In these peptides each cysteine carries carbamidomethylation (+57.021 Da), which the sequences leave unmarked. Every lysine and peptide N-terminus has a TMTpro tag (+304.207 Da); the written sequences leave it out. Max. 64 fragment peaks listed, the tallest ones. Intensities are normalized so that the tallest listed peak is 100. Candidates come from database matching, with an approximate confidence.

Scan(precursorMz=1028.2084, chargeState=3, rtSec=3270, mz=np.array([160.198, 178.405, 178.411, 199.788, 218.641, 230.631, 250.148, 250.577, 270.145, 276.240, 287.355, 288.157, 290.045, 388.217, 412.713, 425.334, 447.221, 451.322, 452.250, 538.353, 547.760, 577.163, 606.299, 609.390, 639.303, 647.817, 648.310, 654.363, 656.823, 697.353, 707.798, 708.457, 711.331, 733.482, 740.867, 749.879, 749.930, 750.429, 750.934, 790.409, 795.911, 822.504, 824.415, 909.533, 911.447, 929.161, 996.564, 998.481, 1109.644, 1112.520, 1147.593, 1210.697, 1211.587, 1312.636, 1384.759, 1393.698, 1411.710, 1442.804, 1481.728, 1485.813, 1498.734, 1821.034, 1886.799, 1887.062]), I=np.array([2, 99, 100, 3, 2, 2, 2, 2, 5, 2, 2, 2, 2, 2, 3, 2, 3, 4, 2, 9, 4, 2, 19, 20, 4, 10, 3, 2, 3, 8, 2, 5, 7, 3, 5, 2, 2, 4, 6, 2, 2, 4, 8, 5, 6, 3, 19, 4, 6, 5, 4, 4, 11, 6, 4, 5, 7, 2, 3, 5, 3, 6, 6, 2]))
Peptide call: M[Oxidation]SGDLSSNVTVSVTSSTISSNVASK (confidence 0.99)
Calculated monoisotopic mass: 3081.5997 Da
Mass error: +1.2 ppm
Matched intensity: 33%
Backbone bonds with an ion: 21 of 24
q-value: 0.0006
Protein match: Keratin, type II cytoskeletal 2 epidermal (KRT2, P35908)
Position in protein: 491-515
Stretches of unproven order: S2-D4
Ions assigned: [(451.322, "y1"), (538.353, "y2"), (609.390, "y3"), (708.457, "y4"), (822.504, "y5"), (909.533, "y6"), (996.564, "y7"), (1109.644, "y8"), (1210.697, "y9"), (1384.759, "y11"), (1485.813, "y12"), (452.250, "b1"), (711.331, "b4"), (824.415, "b5"), (911.447, "b6"), (998.481, "b7"), (1112.520, "b8"), (1211.587, "b9"), (1312.636, "b10"), (1411.710, "b11"), (1498.734, "b12"), (1147.593, "b9-CH4SO"), (1393.698, "b11-H2O"), (1481.728, "b12-NH3"), (270.145, "internal LSS-H2O"), (288.157, "internal LSS")]

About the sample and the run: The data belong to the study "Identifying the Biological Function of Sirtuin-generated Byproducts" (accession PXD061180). In terms of species, the sample is from Homo sapiens. Recorded for this sample: strain: HCT116; material: cell lysate; extract: soluble fraction after 48-58 °C heat gradient; multiplexed treatments: water control, O-acetyl-ADP-ribose, ADP-ribose, nicotinamide, NAD, AMP (1 mM each). Enzyme: trypsin. The instrument was Orbitrap Fusion Lumos, and the fragmentation method was HCD.